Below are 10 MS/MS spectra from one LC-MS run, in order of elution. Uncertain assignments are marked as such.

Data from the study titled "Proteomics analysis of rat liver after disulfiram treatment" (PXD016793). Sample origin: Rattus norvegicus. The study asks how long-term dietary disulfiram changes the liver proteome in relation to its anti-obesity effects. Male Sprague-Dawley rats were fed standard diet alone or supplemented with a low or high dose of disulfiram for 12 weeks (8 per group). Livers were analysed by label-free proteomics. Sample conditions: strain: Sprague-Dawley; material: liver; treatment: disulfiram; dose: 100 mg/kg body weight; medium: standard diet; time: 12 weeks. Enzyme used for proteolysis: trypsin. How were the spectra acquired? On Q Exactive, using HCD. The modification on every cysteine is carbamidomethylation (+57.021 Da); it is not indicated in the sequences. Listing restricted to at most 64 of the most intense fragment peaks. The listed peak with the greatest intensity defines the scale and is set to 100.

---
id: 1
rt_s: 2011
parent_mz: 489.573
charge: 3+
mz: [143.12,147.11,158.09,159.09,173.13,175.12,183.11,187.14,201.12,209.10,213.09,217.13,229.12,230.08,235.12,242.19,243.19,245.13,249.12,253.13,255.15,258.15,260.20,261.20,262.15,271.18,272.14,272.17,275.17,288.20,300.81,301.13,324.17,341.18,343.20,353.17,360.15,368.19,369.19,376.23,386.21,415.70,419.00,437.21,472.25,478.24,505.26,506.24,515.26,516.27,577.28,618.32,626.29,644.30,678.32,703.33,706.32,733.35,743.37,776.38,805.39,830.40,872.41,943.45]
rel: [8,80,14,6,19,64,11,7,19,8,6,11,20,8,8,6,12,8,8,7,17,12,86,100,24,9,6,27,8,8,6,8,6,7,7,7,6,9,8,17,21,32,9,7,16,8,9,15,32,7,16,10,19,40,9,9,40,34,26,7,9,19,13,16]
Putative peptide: QGTVHAEVEENPR isolated at M+1
Match confidence: 0.99
Mods: none | Matched intensity: 38% | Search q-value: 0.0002
Identified fragments: 158.09 (a(2)), 175.12 (y(1)), 249.12 (y(4)-18^2+), 253.13 (b(5)-18^2+), 255.15 (y(2)-17), 258.15 (internal GTV), 272.17 (y(2)), 353.17 (b(7)-18^2+), 368.19 (b(4)-18), 369.19 (y(3)-17), 386.21 (y(3)), 437.21 (internal VHAE), 505.26 (b(5)-18), 506.24 (b(5)-17), 515.26 (y(4)), 577.28 (b(6)-17), 626.29 (y(5)-18), 644.30 (y(5)), 706.32 (b(7)-17), 743.37 (y(6)), 805.39 (b(8)-17), 872.41 (y(7)), 943.45 (y(8))

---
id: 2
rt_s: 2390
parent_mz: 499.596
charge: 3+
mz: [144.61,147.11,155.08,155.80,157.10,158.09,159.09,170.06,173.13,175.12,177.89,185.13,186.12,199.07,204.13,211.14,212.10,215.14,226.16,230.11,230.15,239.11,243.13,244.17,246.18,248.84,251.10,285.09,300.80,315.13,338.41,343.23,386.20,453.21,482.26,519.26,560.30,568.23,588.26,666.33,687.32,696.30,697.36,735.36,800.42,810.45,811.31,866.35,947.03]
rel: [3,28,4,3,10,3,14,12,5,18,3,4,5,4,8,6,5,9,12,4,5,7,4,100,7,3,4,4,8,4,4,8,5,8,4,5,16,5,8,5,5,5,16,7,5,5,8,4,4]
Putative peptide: KTQN[Deamidated]DVLHAENVK
Match confidence: 0.75
Lower-ranked matches: KTQ[Deamidated]NDVLHAENVK (0.25)
The site of the modification is ambiguous.
Identified fragments for the leading candidate: 147.11 (y(1)), 230.15 (b(2)), 246.18 (y(2)), 315.13 (internal AEN), 560.30 (y(5)), 588.26 (b(5)), 687.32 (b(6)), 697.36 (y(6)), 800.42 (b(7)), 810.45 (y(7))

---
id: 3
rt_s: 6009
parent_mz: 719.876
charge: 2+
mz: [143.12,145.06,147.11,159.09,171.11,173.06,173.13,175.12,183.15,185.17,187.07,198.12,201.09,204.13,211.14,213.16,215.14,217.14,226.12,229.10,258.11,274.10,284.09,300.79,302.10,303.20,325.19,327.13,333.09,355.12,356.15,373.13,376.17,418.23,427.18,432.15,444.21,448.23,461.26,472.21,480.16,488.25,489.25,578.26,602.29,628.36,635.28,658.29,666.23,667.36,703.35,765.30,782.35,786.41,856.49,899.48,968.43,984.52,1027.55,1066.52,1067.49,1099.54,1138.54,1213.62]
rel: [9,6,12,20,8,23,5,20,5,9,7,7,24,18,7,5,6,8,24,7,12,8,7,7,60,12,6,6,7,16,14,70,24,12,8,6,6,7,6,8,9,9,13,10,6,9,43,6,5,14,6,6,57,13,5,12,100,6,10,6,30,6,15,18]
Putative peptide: PQWQLALNPSER
Match confidence: 0.90
Mods: none | Matched intensity: 15% | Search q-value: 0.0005
Identified fragments: 159.09 (immonium W), 175.12 (y(1)), 198.12 (a(2)), 226.12 (b(2)), 488.25 (y(4)), 602.29 (y(5)), 786.41 (y(7)), 899.48 (y(8)), 1027.55 (y(9)), 1213.62 (y(10))

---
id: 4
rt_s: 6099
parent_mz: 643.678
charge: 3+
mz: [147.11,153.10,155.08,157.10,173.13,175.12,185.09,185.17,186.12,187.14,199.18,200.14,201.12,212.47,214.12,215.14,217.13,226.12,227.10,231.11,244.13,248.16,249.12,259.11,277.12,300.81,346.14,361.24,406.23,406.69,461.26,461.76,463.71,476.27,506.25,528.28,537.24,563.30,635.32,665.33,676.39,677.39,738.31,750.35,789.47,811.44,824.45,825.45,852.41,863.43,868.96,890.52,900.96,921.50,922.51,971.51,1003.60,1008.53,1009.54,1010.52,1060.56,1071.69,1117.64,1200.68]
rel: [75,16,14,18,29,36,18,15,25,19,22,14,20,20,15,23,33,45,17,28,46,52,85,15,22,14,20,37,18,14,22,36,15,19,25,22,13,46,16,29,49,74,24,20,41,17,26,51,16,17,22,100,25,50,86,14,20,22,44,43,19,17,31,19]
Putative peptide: KN[Deamidated]GGLGHM[Oxidation]NITLLSDLTK
Match confidence: 0.95
Mods: deamidation on N2 and oxidation on M8 | Matched intensity: 38% | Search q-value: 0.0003
Identified fragments: 147.11 (y(1)), 226.12 (b(2)-18), 227.10 (b(2)-17), 244.13 (b(2)), 248.16 (y(2)), 361.24 (y(3)), 406.69 (b(8)^2+), 463.71 (b(9)^2+), 476.27 (y(4)), 528.28 (b(6)), 563.30 (y(5)), 665.33 (b(7)), 676.39 (y(6)), 789.47 (y(7)), 868.96 (y(17)-64^2+), 890.52 (y(8)), 900.96 (y(17)^2+), 1003.60 (y(9)), 1117.64 (y(10)), 1200.68 (y(11)-64)

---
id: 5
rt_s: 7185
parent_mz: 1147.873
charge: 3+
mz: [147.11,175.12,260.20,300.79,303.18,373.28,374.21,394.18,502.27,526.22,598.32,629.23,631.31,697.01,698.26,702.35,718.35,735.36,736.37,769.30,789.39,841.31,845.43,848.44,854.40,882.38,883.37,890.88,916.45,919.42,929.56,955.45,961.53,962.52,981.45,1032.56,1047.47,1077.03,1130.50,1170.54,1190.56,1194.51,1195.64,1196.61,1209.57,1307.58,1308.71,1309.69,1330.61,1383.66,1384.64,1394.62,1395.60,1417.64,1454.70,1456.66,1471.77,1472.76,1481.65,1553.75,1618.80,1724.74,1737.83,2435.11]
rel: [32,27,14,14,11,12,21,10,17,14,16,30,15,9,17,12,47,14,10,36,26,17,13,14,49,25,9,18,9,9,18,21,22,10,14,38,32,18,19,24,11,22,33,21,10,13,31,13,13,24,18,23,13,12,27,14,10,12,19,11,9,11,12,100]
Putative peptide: AFIHHELLAYLYSSADQSSLM[Oxidation]EESAEQAQR isolated at M+1
Match confidence: 0.99
Mods: oxidation on M21 | Matched intensity: 36% | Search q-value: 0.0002
Identified fragments: 175.12 (y(1)), 303.18 (y(2)), 374.21 (y(3)), 502.27 (y(4)), 598.32 (b(10)^2+), 631.31 (y(5)), 702.35 (y(6)), 735.36 (b(6)), 789.39 (y(7)), 848.44 (b(7)), 916.45 (b(16)^2+), 961.53 (b(8)), 1032.56 (b(9)), 1047.47 (y(9)), 1130.50 (y(10)-64), 1194.51 (y(10)), 1195.64 (b(10)), 1307.58 (y(11)), 1308.71 (b(11)), 1394.62 (y(12)), 1471.77 (b(12)), 1481.65 (y(13)), 1724.74 (y(15))

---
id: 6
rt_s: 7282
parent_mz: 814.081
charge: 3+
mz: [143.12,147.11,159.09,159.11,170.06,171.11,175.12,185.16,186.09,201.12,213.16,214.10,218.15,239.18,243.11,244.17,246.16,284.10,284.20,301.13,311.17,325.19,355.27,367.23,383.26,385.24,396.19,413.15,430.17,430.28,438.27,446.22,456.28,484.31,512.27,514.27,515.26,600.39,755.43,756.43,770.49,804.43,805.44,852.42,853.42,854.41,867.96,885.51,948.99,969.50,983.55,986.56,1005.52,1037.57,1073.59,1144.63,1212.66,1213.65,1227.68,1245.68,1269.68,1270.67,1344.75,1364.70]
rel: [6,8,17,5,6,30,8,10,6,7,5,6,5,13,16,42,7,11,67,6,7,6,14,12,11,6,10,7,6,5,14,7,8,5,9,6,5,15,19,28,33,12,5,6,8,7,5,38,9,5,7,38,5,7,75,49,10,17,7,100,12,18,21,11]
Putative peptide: WNELYTEVLGRPTTLSETMAK isolated at M+1
Match confidence: 0.75
Identified fragments: 147.11 (y(1)), 159.09 (immonium W), 201.12 (y(2)-17), 218.15 (y(2)), 284.10 (b(2)-17), 301.13 (b(2)), 413.15 (b(3)-17), 430.17 (b(3)), 948.99 (y(17)^2+), 1005.52 (y(18)^2+)

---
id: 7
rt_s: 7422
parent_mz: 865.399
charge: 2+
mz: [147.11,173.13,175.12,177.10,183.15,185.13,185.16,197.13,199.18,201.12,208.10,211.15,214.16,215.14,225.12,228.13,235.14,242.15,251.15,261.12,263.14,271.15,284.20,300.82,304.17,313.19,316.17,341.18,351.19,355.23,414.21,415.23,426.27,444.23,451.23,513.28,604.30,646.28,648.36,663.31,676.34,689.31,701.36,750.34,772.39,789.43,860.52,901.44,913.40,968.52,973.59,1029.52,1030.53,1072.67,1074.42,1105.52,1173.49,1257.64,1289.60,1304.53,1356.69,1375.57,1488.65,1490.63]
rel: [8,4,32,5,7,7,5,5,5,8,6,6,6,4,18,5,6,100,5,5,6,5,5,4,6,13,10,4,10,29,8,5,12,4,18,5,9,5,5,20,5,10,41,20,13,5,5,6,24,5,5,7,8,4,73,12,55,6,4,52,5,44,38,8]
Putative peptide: unknown

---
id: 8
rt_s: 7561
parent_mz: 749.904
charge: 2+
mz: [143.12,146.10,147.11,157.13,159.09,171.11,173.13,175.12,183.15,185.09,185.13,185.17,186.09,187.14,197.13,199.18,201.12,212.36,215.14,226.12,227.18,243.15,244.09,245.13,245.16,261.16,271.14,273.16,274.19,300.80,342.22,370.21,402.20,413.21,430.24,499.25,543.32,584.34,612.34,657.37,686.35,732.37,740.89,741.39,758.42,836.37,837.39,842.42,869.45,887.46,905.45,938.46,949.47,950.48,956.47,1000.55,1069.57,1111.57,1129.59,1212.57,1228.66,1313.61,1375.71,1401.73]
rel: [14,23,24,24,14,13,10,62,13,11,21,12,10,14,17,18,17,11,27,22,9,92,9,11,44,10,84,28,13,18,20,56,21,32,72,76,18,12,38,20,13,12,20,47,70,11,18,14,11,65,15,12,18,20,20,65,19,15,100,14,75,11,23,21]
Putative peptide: [Delta:H(2)C(2)]-PFVELETNLPASR
Match confidence: 0.85
Mods: an acetaldehyde adduct on the N-terminus | Matched intensity: 65% | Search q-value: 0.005
Identified fragments: 175.12 (y(1)), 243.15 (a(2)), 245.13 (y(2)-17), 271.14 (b(2)), 342.22 (a(3)), 370.21 (b(3)), 413.21 (y(4)-17), 430.24 (y(4)), 499.25 (b(4)), 543.32 (y(5)), 584.34 (a(5)), 612.34 (b(5)), 657.37 (y(6)), 740.89 (precursor-18^2+), 741.39 (b(6)), 758.42 (y(7)), 842.42 (b(7)), 869.45 (y(8)-18), 887.46 (y(8)), 938.46 (b(8)-18), 956.47 (b(8)), 1000.55 (y(9)), 1069.57 (b(9)), 1111.57 (y(10)-18), 1129.59 (y(10)), 1228.66 (y(11)), 1375.71 (y(12))

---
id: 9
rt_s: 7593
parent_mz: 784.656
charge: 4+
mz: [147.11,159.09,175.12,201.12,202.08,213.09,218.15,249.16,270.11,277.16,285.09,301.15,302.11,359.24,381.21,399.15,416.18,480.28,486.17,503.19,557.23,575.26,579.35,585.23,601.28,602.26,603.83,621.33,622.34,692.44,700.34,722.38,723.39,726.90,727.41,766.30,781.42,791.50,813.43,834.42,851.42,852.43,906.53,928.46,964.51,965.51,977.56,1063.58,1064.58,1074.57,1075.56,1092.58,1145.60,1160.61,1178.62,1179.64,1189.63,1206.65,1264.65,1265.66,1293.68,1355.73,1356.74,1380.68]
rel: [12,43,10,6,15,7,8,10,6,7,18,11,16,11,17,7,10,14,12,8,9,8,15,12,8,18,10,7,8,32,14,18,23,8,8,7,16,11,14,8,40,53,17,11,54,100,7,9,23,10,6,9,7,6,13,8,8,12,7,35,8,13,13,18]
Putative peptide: KGDHYVLN[Deamidated]GNKFWITNGPDADVLVVYAK isolated at M+1
Match confidence: 0.60
Lower-ranked matches: KGDHYVLNGNKFWITN[Deamidated]GPDADVLVVYAK isolated at M+1 (0.20)
Identified fragments for the leading candidate: 147.11 (y(1)), 159.09 (immonium W), 201.12 (y(2)-17), 218.15 (y(2)), 270.11 (internal GPD), 301.15 (b(3)), 381.21 (y(3)), 399.15 (internal PDAD), 480.28 (y(4)), 579.35 (y(5)), 601.28 (b(5)), 692.44 (y(6)), 700.34 (b(6)), 722.38 (y(14)-18^2+), 791.50 (y(7)), 813.43 (b(7)), 906.53 (y(8)), 928.46 (b(8)), 977.56 (y(9)), 1074.57 (y(10)-18), 1075.56 (y(19)^2+), 1092.58 (y(10)), 1189.63 (y(11))

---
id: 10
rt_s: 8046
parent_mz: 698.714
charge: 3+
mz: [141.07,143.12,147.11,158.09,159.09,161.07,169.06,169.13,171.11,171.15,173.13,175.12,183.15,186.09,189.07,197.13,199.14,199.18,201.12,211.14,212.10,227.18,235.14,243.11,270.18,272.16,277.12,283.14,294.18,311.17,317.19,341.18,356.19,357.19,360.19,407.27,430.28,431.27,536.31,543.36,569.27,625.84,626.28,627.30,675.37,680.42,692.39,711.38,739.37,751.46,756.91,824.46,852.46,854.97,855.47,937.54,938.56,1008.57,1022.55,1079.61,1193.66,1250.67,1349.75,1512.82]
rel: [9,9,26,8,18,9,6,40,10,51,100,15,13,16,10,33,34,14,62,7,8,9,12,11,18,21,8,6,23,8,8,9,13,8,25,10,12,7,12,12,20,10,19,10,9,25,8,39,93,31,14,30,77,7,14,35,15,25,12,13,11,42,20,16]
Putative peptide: SIANPVYVGNAAWAHILAAR
Match confidence: 0.99
Mods: none | Matched intensity: 44% | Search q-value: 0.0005
Identified fragments: 158.09 (y(1)-17), 159.09 (immonium W), 173.13 (a(2)), 175.12 (y(1)), 201.12 (b(2)), 243.11 (internal GNA), 272.16 (b(3)), 283.14 (internal ANP), 311.17 (internal NPV), 317.19 (y(3)), 360.19 (internal PVY), 430.28 (y(4)), 543.36 (y(5)), 625.84 (y(12)^2+), 675.37 (y(13)^2+), 680.42 (y(6)), 751.46 (y(7)), 756.91 (y(14)^2+), 854.97 (y(16)^2+), 855.47 (y(16)^2+ isotope), 937.54 (y(8)), 1008.57 (y(9)), 1079.61 (y(10)), 1193.66 (y(11)), 1250.67 (y(12)), 1349.75 (y(13)), 1512.82 (y(14))